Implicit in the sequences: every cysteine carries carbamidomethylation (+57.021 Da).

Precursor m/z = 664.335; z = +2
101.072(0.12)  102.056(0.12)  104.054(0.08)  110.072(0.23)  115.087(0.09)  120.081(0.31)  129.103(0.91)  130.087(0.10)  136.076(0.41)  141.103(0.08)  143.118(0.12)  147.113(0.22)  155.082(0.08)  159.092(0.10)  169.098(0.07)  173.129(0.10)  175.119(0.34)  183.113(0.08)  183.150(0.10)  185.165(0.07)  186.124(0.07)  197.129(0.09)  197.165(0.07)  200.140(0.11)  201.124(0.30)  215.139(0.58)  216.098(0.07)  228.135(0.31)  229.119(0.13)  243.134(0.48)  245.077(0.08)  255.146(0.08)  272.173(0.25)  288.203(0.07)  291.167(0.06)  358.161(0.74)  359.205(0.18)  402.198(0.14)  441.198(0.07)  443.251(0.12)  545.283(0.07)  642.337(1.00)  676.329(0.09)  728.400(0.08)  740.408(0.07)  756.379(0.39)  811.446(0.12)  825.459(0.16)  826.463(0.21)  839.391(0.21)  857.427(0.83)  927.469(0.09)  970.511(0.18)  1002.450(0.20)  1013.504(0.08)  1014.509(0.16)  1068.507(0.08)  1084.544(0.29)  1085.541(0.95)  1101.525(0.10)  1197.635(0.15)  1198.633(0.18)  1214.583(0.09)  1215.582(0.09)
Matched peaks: 102.056 imm E | 159.092 imm W | 175.119 y1 | 201.124 internal N[Deamidated]I-CO | 215.139 a2 | 216.098 internal TN | 229.119 internal N[Deamidated]I | 243.134 b2 | 245.077 internal EN[Deamidated] | 255.146 y2-NH3 | 272.173 y2 | 358.161 b3 | 359.205 y3 | 545.283 y4 | 642.337 y5 | 756.379 y6 | 857.427 y7 | 970.511 y8 | 1068.507 y9-NH3 | 1085.541 y9 | 1214.583 y10 | 1215.582 y10 iso1
Peptide: LEN[Deamidated]ITNPWSPR
Certainty: 99%
Other contenders: none close
Molecular formula: C59H90N16O19; Monoisotopic mass: 1326.6568 Da; Share of listed intensity explained: 52%; Bonds covered: 10 of 10; Protein match: Diamine oxidase [copper-containing] (AOC1, P19801); Position in protein: 536-546; Precursor neutral mass: 1326.655 Da
Probable co-eluting peptide: KLASDAGIFFTR (2+, m/z 663.36): 740.408 y6 | 811.446 y7 | 1013.504 y9 | 1084.544 y10 | 1197.635 y11

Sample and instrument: The origin of the sample is Homo sapiens. Conditions of this sample: material: kidney tissue; method: LC-MS/MS, Q Exactive HF. Proteins were subjected to digestion with trypsin. Fragmentation by HCD.